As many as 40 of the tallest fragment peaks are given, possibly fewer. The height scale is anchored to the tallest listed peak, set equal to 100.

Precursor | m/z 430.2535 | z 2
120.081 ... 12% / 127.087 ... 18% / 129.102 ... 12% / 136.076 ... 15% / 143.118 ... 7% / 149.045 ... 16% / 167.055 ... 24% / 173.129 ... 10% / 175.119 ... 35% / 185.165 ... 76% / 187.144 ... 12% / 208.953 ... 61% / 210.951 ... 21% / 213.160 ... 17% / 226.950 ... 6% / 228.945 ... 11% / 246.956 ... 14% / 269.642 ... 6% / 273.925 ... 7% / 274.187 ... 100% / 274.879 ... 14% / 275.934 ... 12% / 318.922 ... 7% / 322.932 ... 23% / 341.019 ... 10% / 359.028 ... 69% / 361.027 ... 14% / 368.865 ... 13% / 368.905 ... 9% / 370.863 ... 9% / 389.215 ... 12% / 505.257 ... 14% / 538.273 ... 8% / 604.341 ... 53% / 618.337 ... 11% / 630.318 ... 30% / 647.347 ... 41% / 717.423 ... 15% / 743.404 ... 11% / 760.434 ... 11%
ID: VLSK(carb)DVR (fairly high, 90%)
Modifications: carbamylation on K4
Precursor error: +0.2 ppm
Matched intensity: 38%
Bond coverage: 5 of 6
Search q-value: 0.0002
Protein: TNFR-Cys domain-containing protein (PTSG_11806, F2TZE5)
Position in protein: 2930-2936
Precursor neutral mass: 858.492 Da
Assigned peaks: 274.187 y2, 185.165 a2, 647.347 y5, 175.119 y1, 630.318 y5-NH3, 213.160 b2, 389.215 y3, 743.404 y6-NH3, 760.434 y6

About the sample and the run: The protease used was trypsin.